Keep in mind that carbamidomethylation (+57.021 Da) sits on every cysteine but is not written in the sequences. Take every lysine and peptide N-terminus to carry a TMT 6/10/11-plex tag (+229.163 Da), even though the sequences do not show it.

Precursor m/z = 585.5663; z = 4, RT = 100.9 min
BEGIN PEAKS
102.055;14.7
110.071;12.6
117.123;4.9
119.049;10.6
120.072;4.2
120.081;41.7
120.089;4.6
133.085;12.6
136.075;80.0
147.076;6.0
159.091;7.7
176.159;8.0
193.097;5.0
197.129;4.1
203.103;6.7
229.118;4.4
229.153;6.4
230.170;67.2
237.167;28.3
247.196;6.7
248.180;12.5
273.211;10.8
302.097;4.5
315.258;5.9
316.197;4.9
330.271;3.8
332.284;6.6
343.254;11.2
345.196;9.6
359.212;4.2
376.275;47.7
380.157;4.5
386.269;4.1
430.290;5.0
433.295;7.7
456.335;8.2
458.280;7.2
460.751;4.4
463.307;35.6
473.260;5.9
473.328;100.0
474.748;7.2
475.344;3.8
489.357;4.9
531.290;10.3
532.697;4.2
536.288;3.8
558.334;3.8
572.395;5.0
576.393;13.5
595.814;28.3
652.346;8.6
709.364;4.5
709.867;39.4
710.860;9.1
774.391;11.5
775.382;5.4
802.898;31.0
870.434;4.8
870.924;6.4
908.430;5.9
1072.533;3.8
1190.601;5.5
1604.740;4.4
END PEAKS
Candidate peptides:
  RPCFSALELDEGYVPK - firm
Mods: only the fixed ones
Chemical formula: C100[13C]8H169N23[15N]2O30S
Monoisotopic mass: 2338.2397 Da
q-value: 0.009
Neutral mass: 2338.236 Da
Order not fixed by the main ion series: P2-A6, L9-D10
Labelled peaks: 102.055 immonium E | 120.081 immonium F | 136.075 immonium Y | 197.129 VP internal | 229.118 LD internal | 230.170 cleaved tag | 237.167 y2^2+ | 302.097 DEG internal | 376.275 y1 | 386.269 b1 | 473.328 y2 | 474.748 b6^2+ | 531.290 b7^2+ | 572.395 y3 | 595.814 b8^2+ | 709.867 b10^2+ | 774.391 b11^2+ | 802.898 b12^2+

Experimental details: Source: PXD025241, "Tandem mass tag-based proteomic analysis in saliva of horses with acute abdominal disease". Biological source: Equus caballus. Experimental condition: material: saliva; mixed conditions: acute abdominal disease and healthy horses with pooled internal standard. enzyme=trypsin. Instrument | Q Exactive Plus.